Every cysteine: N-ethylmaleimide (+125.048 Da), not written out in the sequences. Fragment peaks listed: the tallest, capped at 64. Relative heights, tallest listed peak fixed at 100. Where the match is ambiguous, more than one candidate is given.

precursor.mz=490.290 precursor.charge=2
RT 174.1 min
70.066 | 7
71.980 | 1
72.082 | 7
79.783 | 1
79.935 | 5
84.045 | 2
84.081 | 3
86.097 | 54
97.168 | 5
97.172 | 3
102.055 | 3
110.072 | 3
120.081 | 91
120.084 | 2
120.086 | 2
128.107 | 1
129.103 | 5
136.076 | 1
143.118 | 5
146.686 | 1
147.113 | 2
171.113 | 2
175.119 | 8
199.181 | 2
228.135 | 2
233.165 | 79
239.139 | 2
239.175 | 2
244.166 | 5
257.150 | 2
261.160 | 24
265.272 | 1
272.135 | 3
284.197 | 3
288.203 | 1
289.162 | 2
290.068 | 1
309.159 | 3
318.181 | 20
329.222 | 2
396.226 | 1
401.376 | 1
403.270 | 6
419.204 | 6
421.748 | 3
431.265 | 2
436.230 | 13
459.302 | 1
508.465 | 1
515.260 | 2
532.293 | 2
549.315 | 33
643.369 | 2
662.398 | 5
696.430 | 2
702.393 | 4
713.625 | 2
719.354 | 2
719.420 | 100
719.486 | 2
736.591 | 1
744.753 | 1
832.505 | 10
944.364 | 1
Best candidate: FLGIIFNR, 99%
Modified residues: none
Molecular formula: C48H74N12O10
Calculated monoisotopic mass: 978.5651 Da
Explained intensity: 82%
Bonds covered: 7 of 7
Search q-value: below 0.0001
Precursor neutral mass: 978.565 Da
Residues the ladder does not order: none
Fragment matches:
70.066 | 7 (n/a)
71.980 | 1 (n/a)
72.082 | 7 (n/a)
79.783 | 1 (n/a)
79.935 | 5 (n/a)
84.045 | 2 (n/a)
84.081 | 3 (n/a)
86.097 | 54 (L/I immonium)
97.168 | 5 (n/a)
97.172 | 3 (n/a)
102.055 | 3 (n/a)
110.072 | 3 (n/a)
120.081 | 91 (F immonium)
120.084 | 2 (n/a)
120.086 | 2 (n/a)
128.107 | 1 (n/a)
129.103 | 5 (n/a)
136.076 | 1 (n/a)
143.118 | 5 (int. LG-CO)
146.686 | 1 (n/a)
147.113 | 2 (n/a)
171.113 | 2 (int. LG)
175.119 | 8 (y(1))
199.181 | 2 (n/a)
228.135 | 2 (n/a)
233.165 | 79 (a(2))
239.139 | 2 (n/a)
239.175 | 2 (n/a)
244.166 | 5 (n/a)
257.150 | 2 (n/a)
261.160 | 24 (b(2))
265.272 | 1 (n/a)
272.135 | 3 (y(2)-NH3)
284.197 | 3 (int. LGI)
288.203 | 1 (n/a)
289.162 | 2 (y(2))
290.068 | 1 (n/a)
309.159 | 3 (n/a)
318.181 | 20 (b(3))
329.222 | 2 (n/a)
396.226 | 1 (n/a)
401.376 | 1 (n/a)
403.270 | 6 (a(4))
419.204 | 6 (y(3)-NH3)
421.748 | 3 (n/a)
431.265 | 2 (b(4))
436.230 | 13 (y(3))
459.302 | 1 (n/a)
508.465 | 1 (n/a)
515.260 | 2 (n/a)
532.293 | 2 (y(4)-NH3)
549.315 | 33 (y(4))
643.369 | 2 (n/a)
662.398 | 5 (y(5))
696.430 | 2 (n/a)
702.393 | 4 (y(6)-NH3)
713.625 | 2 (n/a)
719.354 | 2 (n/a)
719.420 | 100 (y(6))
719.486 | 2 (n/a)
736.591 | 1 (n/a)
744.753 | 1 (n/a)
832.505 | 10 (y(7))
944.364 | 1 (n/a)

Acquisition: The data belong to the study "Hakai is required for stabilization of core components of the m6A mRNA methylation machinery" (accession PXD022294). Sample origin: Drosophila melanogaster. Experimental condition: strain: S2R+; material: cells; genotype: control knockdown (lacZ dsRNA). Proteins were subjected to digestion with trypsin. The instrument was Q Exactive Plus, and the fragmentation method was HCD.